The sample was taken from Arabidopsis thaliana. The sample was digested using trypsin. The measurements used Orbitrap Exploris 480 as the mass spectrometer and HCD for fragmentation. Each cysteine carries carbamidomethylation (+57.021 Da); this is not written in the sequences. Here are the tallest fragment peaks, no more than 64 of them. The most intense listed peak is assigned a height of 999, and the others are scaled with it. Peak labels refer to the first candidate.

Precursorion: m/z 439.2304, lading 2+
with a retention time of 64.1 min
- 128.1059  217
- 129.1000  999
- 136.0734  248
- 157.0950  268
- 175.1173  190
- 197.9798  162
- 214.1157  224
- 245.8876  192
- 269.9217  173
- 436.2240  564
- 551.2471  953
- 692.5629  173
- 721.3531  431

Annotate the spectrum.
{"129.1000": "a2", "157.0950": "b2", "175.1173": "y1", "214.1157": "b3", "551.2471": "y4", "721.3531": "y6"}

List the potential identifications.
1. VGGLFDNR 95%

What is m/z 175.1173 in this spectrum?
For m/z 175.1173, the assignment is y1: the last residue (R), charge 1+.